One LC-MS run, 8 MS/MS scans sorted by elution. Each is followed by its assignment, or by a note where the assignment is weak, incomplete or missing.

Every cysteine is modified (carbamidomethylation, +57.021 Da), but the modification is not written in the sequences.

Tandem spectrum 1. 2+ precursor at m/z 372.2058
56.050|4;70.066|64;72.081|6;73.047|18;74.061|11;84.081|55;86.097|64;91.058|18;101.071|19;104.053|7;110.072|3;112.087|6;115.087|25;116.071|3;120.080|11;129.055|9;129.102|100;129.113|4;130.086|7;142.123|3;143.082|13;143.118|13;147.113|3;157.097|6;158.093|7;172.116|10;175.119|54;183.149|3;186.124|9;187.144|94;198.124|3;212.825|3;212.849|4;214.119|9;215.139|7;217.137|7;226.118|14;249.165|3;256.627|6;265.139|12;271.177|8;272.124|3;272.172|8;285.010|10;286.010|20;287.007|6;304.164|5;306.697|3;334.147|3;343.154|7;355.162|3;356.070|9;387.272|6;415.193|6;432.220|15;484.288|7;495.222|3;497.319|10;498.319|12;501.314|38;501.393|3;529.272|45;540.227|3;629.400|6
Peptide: not identified

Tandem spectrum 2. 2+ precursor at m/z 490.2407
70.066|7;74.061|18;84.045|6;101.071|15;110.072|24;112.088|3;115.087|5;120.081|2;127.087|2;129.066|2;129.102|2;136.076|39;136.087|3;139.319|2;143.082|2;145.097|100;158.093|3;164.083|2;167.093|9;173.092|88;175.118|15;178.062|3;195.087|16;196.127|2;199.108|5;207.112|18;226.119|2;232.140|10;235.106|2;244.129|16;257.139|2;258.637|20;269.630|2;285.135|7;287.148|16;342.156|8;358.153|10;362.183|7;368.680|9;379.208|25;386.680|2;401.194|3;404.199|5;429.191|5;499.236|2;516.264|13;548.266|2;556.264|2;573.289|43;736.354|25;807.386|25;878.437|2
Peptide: unknown

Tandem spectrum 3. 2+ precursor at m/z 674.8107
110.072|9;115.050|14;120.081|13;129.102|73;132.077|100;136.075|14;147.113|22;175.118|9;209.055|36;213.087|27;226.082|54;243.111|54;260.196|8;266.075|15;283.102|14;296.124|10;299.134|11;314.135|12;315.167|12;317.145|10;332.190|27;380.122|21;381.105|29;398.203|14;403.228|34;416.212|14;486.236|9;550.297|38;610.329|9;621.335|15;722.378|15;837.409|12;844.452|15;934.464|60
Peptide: not identified

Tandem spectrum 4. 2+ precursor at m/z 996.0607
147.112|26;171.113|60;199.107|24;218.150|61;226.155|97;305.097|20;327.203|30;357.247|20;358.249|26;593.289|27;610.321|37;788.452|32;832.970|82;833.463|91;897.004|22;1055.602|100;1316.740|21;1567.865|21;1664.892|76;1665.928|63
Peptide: unassigned

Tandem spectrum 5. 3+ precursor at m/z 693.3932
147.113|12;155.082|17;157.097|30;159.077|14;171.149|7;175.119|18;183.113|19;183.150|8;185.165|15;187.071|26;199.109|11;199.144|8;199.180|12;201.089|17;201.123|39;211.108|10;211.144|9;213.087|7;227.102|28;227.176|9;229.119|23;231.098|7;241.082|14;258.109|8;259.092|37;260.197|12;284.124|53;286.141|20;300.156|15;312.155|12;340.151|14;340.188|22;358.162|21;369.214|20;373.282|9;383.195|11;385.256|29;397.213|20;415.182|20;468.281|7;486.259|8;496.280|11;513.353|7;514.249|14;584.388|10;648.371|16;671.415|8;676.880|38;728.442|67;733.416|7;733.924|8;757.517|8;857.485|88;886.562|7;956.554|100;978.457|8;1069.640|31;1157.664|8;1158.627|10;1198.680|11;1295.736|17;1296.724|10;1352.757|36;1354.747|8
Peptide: not identified

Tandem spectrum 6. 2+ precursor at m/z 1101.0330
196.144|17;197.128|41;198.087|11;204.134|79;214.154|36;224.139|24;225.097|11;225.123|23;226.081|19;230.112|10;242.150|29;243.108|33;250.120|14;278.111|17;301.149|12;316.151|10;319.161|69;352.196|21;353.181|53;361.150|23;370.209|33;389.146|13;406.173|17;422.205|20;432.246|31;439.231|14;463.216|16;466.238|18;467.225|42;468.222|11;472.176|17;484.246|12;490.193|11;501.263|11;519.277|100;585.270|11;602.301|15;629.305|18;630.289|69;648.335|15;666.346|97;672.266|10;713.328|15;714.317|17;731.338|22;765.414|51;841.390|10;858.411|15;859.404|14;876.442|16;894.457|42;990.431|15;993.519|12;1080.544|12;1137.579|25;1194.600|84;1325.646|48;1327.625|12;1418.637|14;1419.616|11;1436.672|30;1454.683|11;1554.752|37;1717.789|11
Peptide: NLQNYTQMGGSLEVFSLDGK, probable, 85% or NQLNYTQMGGSLEVFSLDGK, outside chance, 5%
The order of two neighbouring residues is in doubt.
Fragment assignments, taking the likeliest candidate: {"519.277": "y5+", "666.346": "y6+", "204.134": "y2+", "319.161": "y3+", "765.414": "y7+", "894.457": "y8+", "432.246": "y4+", "406.173": "internal-QNY", "876.442": "y8-H2O+", "463.216": "internal-EVFS", "648.335": "y6-H2O+", "1418.637": "b13-H2O+", "301.149": "y3-H2O+", "501.263": "y5-H2O+", "1419.616": "b13-NH3+", "316.151": "internal-SLD"}

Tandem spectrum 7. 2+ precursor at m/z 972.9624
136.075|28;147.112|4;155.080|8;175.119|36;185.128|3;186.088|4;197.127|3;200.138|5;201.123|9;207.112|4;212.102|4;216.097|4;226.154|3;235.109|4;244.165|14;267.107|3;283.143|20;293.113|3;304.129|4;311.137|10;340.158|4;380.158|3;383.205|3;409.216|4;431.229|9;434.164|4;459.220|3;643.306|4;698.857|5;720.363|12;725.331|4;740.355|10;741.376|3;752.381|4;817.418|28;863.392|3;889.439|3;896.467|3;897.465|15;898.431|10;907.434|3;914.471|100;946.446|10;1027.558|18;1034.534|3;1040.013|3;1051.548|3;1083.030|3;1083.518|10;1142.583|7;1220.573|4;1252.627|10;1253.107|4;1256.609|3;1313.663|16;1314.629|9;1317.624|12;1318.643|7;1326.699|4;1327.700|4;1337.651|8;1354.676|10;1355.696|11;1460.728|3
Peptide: YFSSFGNDLPPPGLYDR, secure, 99%
Protein match: DNA-binding transcriptional regulator NtrC (ntrC, A0A1I7NWL1)
Fragment assignments: {"914.471": "y8+", "175.119": "y1+", "136.075": "imm. Y", "817.418": "y7+", "283.143": "a2+", "1027.558": "y9+", "1313.663": "y12+", "720.363": "y6+", "311.137": "b2+", "431.229": "internal-PGLY", "155.080": "internal-PG", "1142.583": "y10+", "643.306": "internal-PPGLYD", "207.112": "internal-FS-CO", "434.164": "internal-FGND", "235.109": "internal-FS", "1460.728": "y13+", "380.158": "b3-H2O+", "896.467": "y8-H2O+", "1256.609": "y11+"}

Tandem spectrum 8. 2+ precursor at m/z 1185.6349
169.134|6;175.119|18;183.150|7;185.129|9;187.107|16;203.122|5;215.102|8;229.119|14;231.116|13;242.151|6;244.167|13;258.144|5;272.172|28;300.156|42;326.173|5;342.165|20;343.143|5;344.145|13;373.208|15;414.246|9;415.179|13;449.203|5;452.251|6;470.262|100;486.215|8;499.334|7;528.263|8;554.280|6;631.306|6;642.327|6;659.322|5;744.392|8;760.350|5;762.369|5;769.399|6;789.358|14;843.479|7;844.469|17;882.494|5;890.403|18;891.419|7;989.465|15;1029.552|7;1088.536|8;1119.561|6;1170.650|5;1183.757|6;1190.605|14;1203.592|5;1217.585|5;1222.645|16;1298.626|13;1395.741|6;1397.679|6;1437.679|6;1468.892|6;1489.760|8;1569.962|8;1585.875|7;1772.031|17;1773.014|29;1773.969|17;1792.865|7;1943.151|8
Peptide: none found

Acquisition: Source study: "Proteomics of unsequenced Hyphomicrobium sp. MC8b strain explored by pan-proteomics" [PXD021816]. Sample origin: Hyphomicrobium sp. MC8b. Recorded for this sample: strain: MC8b; material: cells; medium: mineral minimal medium; time: exponential phase; genome: PRJEB40967. The digesting enzyme was trypsin. Measurements were performed with Q Exactive HF as the instrument.